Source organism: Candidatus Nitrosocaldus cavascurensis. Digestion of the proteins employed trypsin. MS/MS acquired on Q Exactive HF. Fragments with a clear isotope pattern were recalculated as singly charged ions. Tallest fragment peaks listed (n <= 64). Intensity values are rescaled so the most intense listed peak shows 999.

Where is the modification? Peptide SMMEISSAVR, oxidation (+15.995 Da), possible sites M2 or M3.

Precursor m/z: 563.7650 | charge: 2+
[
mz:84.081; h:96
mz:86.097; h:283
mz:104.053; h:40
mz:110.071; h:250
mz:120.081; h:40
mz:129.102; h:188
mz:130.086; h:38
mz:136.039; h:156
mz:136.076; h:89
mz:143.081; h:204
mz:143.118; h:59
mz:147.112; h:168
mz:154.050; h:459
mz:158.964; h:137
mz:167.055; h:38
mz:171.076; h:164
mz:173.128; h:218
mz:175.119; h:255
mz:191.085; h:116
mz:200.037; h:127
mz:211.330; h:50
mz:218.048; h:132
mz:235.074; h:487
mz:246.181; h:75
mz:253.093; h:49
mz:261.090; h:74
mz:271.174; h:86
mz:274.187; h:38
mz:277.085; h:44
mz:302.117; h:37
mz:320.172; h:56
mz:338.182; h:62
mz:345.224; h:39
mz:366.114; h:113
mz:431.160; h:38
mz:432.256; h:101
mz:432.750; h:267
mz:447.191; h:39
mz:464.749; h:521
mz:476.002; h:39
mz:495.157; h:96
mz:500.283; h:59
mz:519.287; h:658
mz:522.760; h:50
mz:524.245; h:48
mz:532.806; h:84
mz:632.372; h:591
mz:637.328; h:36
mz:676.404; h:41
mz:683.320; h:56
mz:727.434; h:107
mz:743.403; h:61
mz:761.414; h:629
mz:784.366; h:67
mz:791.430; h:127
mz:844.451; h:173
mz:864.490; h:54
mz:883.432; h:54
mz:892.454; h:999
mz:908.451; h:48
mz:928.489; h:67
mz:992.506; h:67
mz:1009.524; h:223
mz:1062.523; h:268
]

For b2+ at 235.074 and y8+ at 892.454, M2 gives a match and placement on M3 gives none. The residue carrying it is M2: SM[Oxidation]MEISSAVR.

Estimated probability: 99%
Labelled peaks:
mz,ion
86.097,imm(L/I)
104.053,imm(M)
171.076,b2-CH4SO+
175.119,y1+
235.074,b2+
261.090,internal-ME
274.187,y2+
302.117,b3-CH4SO+
345.224,y3+
366.114,b3+
431.160,b4-CH4SO+
432.256,y4+
495.157,b4+
519.287,y5+
632.372,y6+
743.403,y7-H2O+
761.414,y7+
892.454,y8+